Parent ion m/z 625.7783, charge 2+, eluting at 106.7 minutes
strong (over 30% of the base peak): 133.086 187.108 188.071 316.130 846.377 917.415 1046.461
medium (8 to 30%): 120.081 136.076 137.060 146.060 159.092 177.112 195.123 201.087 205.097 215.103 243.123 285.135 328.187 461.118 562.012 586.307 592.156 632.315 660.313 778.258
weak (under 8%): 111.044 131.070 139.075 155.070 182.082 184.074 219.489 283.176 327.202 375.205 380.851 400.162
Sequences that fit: {"FHDFIDAAEW": "99%"}
Modified residues: none
Formula: C60H75N13O17
Error: +1.3 ppm
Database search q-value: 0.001
Protein: Deubiquitinating protein VCPIP1 (VCPIP1, Q96JH7)
Order not shown by the fragments: F1-H2, F4-I5, D6-A7
Annotation: immonium F (120.081), immonium W (159.092), y1 (205.097), b2 (285.135), y2-H2O (316.130), b3 (400.162), a5 (632.315), b5 (660.313), b7 (846.377), b8 (917.415), b9 (1046.461)

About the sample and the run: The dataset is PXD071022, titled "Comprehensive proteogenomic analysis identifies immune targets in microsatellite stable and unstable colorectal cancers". In terms of species, the sample is from Homo sapiens. A protease was not used on the sample before the peptides were measured. Instrument: Orbitrap Ascend.